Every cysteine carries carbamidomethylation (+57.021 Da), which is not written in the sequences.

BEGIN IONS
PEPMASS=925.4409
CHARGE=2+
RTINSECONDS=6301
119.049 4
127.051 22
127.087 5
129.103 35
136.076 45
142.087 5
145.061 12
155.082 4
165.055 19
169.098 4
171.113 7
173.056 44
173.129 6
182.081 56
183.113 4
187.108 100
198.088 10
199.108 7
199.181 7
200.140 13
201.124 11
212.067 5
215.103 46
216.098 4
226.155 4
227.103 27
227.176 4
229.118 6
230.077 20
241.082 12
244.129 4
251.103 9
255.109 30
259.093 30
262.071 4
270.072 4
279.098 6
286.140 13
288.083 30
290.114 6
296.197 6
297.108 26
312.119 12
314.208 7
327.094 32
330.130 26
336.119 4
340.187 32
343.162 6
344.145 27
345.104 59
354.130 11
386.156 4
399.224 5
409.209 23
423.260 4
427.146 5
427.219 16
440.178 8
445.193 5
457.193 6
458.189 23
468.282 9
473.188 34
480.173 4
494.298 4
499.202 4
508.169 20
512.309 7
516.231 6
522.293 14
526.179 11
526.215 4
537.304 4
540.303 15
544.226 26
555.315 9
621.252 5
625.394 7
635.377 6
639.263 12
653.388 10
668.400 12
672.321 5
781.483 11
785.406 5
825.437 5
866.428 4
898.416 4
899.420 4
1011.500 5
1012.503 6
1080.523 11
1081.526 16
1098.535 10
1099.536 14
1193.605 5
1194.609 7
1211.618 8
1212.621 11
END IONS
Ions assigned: y1 +Y = 182.081; y2 +D = 297.108; y3 +G = 354.130; y5 +GD = 526.179; y6 +L = 639.263; b2 +DV = 215.103; b3 +E = 344.145; b4 +E = 473.188; b5 +A = 544.226; b6 +K = 672.321; b8 +PE = 898.416; b9 +L = 1011.500; b10 +S = 1098.535; b11 +L = 1211.618; y2-H2O = 279.098; y3-H2O = 336.119; y5-H2O = 508.169; y6-H2O = 621.252; b5-H2O = 526.215; b10-H2O = 1080.523; b11-H2O = 1193.605; a2 = 187.108; a4 = 445.193; a5 = 516.231; int(GDG) = 230.077; int(LGD) = 286.140; int(DGD) = 288.083; int(LSL-H2O) = 296.197; int(EEA-H2O) = 312.119; int(LSL) = 314.208; int(EEA) = 330.130; int(PEL) = 340.187; int(LGDG) = 343.162; int(GDGD) = 345.104; int(LLGD) = 399.224; int(PELS) = 427.219; int(KPEL) = 468.282; int(PELSL) = 540.303; int(PELSLL) = 653.388; immonium Y = 136.076; b8 13C = 899.420; b9 13C = 1012.503; b11-H2O 13C = 1194.609; b11 13C = 1212.621
Putative peptide: DVEEAKPELSLLGDGDY [confident]
Formula: C80H124N18O32
Calculated monoisotopic mass: 1848.8629 Da
Mass error: +2.3 ppm
Intensity explained: 57%
Backbone bonds with an ion: 13 of 16
Taxon: Mus musculus

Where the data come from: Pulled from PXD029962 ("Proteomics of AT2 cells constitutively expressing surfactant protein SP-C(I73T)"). The sample was prepared from Mus musculus. Recorded for this sample: strain: C57BL/6J; material: isolated lung alveolar type 2 cells; genotype: Sftpc I73T knock-in with Emc3 deletion in AT2 cells (I73T/CreERT;Emc3 flox/flox). Cleavage enzyme: trypsin. For these measurements the instrument was Q Exactive HF and fragmentation was done by HCD.